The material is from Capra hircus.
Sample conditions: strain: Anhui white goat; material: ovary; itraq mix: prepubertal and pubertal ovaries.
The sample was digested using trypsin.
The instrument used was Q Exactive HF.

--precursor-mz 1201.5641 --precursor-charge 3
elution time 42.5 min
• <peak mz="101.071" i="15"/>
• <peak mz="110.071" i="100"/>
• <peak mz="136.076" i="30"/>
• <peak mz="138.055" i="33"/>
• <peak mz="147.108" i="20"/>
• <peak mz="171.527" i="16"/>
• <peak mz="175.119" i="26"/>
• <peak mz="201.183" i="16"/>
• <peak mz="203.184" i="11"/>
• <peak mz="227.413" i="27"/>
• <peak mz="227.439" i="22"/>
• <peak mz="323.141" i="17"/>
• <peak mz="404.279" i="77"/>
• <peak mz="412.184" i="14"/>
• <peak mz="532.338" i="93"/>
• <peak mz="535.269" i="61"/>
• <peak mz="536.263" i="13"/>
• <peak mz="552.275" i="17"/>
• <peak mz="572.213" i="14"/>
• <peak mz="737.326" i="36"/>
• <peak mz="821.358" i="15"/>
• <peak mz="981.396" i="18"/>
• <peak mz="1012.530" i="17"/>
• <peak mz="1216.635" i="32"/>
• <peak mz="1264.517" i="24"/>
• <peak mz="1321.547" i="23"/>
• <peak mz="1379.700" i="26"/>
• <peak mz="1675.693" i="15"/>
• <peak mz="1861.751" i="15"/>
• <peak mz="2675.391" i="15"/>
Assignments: 101.071 -> imm Q, 110.071 -> imm H, 136.076 -> imm Y, 175.119 -> y1, 404.279 -> b1, 412.184 -> int. QPGE, 532.338 -> b2, 535.269 -> y4, 572.213 -> int. PGEQC(cam), 737.326 -> y6, 981.396 -> y8, 1216.635 -> b8, 1264.517 -> y11, 1321.547 -> y12, 1379.700 -> b9, 1675.693 -> y15
First choice: (itraq8)-VQPGEQC(cam)LYILHANPEQGPGEEDSN(deam)C(cam)VTR
How sure: 90%
Modifications: an iTRAQ 8-plex tag on the N-terminus, carbamidomethylation on C7, deamidation on N25 and carbamidomethylation on C26
Formula: C144[13C]7H236N43[15N]O54S2
Explained intensity: 70%
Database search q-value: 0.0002
Neutral mass: 3601.670 Da